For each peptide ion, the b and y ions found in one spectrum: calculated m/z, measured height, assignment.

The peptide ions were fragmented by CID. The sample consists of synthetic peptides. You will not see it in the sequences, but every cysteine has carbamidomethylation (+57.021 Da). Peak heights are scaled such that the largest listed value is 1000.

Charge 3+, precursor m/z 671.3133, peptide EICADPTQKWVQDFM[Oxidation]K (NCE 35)
221.112 ... 1 "y3++"
243.134 ... 28 "b2"
294.148 ... 37 "y2"
342.655 ... 40 "y5++"
392.189 ... 51 "y6++"
403.165 ... 17 "b3"
441.217 ... 70 "y3"
474.202 ... 10 "b4"
485.229 ... 26 "y7++"
522.245 ... 27 "b9++"
549.276 ... 79 "y8++"
556.244 ... 130 "y4"
589.229 ... 40 "b5"
613.305 ... 25 "y9++"
615.285 ... 50 "b10++"
663.829 ... 36 "y10++"
664.819 ... 14 "b11++"
684.302 ... 492 "y5"
686.281 ... 52 "b6"
712.356 ... 1000 "y11++"
728.848 ... 11 "b12++"
769.869 ... 727 "y12++"
783.371 ... 275 "y6"
786.362 ... 25 "b13++"
787.329 ... 11 "b7"
805.388 ... 714 "y13++"
859.896 ... 8 "b14++"
885.403 ... 626 "y14++"
915.388 ... 14 "b8"
933.413 ... 8 "b15++"
941.945 ... 8 "y15++"
969.450 ... 25 "y7"
1043.483 ... 22 "b9"
1097.545 ... 4 "y8"
1225.603 ... 1 "y9"
1229.562 ... 7 "b10"
1328.630 ... 3 "b11"
1456.689 ... 1 "b12"

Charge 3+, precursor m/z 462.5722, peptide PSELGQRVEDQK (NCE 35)
147.113 ... 7 "y1"
185.092 ... 42 "b2"
260.124 ... 3 "y4++"
275.171 ... 273 "y2"
314.135 ... 40 "b3"
384.704 ... 22 "b7++"
390.198 ... 16 "y3"
427.219 ... 49 "b4"
434.238 ... 31 "b8++"
451.738 ... 15 "y7++"
480.249 ... 80 "y8++"
484.240 ... 4 "b5"
498.759 ... 28 "b9++"
519.241 ... 9 "y4"
536.791 ... 104 "y9++"
556.273 ... 1000 "b10++"
601.312 ... 186 "y10++"
612.299 ... 8 "b6"
618.309 ... 7 "y5"
620.302 ... 36 "b11++"
644.828 ... 460 "y11++"
768.400 ... 4 "b7"
774.410 ... 2 "y6"
867.468 ... 6 "b8"
996.511 ... 7 "b9"
1111.538 ... 4 "b10"

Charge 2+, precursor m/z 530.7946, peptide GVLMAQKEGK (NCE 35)
157.097 ... 19 "b2"
204.134 ... 157 "y2"
270.181 ... 232 "b3"
295.169 ... 12 "y5++"
333.177 ... 68 "y3"
396.208 ... 232 "y7++"
401.222 ... 137 "b4"
429.231 ... 68 "b8++"
452.750 ... 1000 "y8++"
461.272 ... 354 "y4"
472.259 ... 700 "b5"
502.284 ... 160 "y9++"
589.330 ... 456 "y5"
600.317 ... 408 "b6"
660.367 ... 651 "y6"
728.412 ... 22 "b7"
791.408 ... 527 "y7"
857.455 ... 441 "b8"
904.492 ... 215 "y8"
914.476 ... 131 "b9"

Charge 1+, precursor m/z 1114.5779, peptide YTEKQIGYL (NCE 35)
352.187 ... 8 "y3"
394.161 ... 16 "b3"
465.271 ... 9 "y4"
522.256 ... 78 "b4"
593.329 ... 55 "y5"
650.314 ... 332 "b5"
721.424 ... 124 "y6"
763.398 ... 616 "b6"
820.420 ... 207 "b7"
850.467 ... 62 "y7"
951.515 ... 5 "y8"
983.483 ... 1000 "b8"

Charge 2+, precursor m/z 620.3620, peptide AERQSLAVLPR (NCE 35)
175.119 ... 8 "y1"
201.087 ... 16 "b2"
272.172 ... 132 "y2"
286.643 ... 3 "b5++"
334.726 ... 4 "y6++"
343.185 ... 12 "b6++"
357.188 ... 118 "b3"
385.256 ... 119 "y3"
428.238 ... 15 "b8++"
484.324 ... 94 "y4"
485.247 ... 51 "b4"
520.322 ... 1000 "y9++"
533.306 ... 2 "b10++"
555.361 ... 177 "y5"
572.279 ... 30 "b5"
584.844 ... 17 "y10++"
668.445 ... 135 "y6"
685.363 ... 29 "b6"
755.477 ... 190 "y7"
756.400 ... 153 "b7"
855.468 ... 216 "b8"
883.536 ... 329 "y8"
968.552 ... 405 "b9"
1039.637 ... 3 "y9"
1065.605 ... 76 "b10"

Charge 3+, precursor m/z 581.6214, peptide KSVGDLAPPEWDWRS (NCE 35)
216.134 ... 3 "b2"
244.129 ... 1 "b5++"
262.151 ... 9 "y2"
315.203 ... 3 "b3"
336.190 ... 24 "b7++"
375.172 ... 104 "y5++"
384.716 ... 61 "b8++"
433.243 ... 30 "b9++"
439.693 ... 1 "y6++"
448.230 ... 82 "y3"
487.251 ... 14 "b5"
488.220 ... 51 "y7++"
497.764 ... 111 "b10++"
536.746 ... 1000 "y8++"
563.257 ... 136 "y4"
572.265 ... 38 "y9++"
590.803 ... 24 "b11++"
600.335 ... 42 "b6"
628.807 ... 9 "y10++"
648.317 ... 72 "b12++"
671.372 ... 864 "b7"
686.320 ... 1 "y11++"
714.831 ... 5 "y12++"
741.357 ... 21 "b13++"
749.337 ... 125 "y5"
764.365 ... 5 "y13++"
768.425 ... 26 "b8"
807.881 ... 5 "y14++"
819.407 ... 104 "b14++"
878.379 ... 36 "y6"
975.432 ... 116 "y7"
994.520 ... 55 "b10"
1072.485 ... 30 "y8"
1143.522 ... 1 "y9"
1180.600 ... 1 "b11"

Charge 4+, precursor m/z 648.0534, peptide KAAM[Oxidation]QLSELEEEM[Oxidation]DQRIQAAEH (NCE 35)
200.139 ... 3 "b2"
214.100 ... 4 "y4++"
271.176 ... 12 "b3"
273.639 ... 12 "b5++"
275.484 ... 9 "y7+++"
278.130 ... 7 "y5++"
285.119 ... 19 "y2"
318.170 ... 10 "y8+++"
330.181 ... 42 "b6++"
334.672 ... 5 "y6++"
356.156 ... 68 "y3"
356.512 ... 68 "y9+++"
373.697 ... 56 "b7++"
405.524 ... 23 "y10+++"
412.722 ... 201 "y7++"
418.212 ... 57 "b4"
427.194 ... 135 "y4"
438.218 ... 82 "b8++"
448.538 ... 33 "y11+++"
476.752 ... 143 "y8++"
491.553 ... 87 "y12+++"
494.760 ... 269 "b9++"
534.265 ... 218 "y9++"
534.567 ... 218 "y13+++"
546.270 ... 67 "b5"
555.252 ... 154 "y5"
559.282 ... 378 "b10++"
607.783 ... 269 "y10++"
615.276 ... 85 "y15+++"
623.803 ... 192 "b11++"
641.293 ... 15 "b16+++"
659.354 ... 98 "b6"
668.336 ... 128 "y6"
672.304 ... 480 "y11++"
678.987 ... 162 "b17+++"
681.981 ... 6 "y17+++"
688.324 ... 195 "b12++"
721.673 ... 131 "b18+++"
736.825 ... 871 "y12++"
745.352 ... 266 "b19+++"
746.387 ... 145 "b7"
761.842 ... 81 "b13++"
769.031 ... 65 "b20+++"
773.679 ... 29 "y19+++"
797.358 ... 27 "y20+++"
801.347 ... 1000 "y13++"
819.355 ... 139 "b14++"
824.437 ... 24 "y7"
857.889 ... 299 "y14++"
875.429 ... 318 "b8"
883.385 ... 186 "b15++"
922.410 ... 118 "y15++"
952.496 ... 38 "y8"
961.435 ... 197 "b16++"
965.926 ... 177 "y16++"
988.513 ... 91 "b9"
1017.977 ... 65 "b17++"
1022.468 ... 8 "y17++"
1067.523 ... 6 "y9"
1082.006 ... 10 "b18++"
1086.497 ... 4 "y18++"
1117.525 ... 47 "b19++"
1117.556 ... 47 "b10"
1153.044 ... 6 "b20++"
1195.534 ... 1 "y20++"
1217.565 ... 1 "b21++"
1246.598 ... 16 "b11"
1343.601 ... 1 "y11"
1375.641 ... 1 "b12"
1472.643 ... 1 "y12"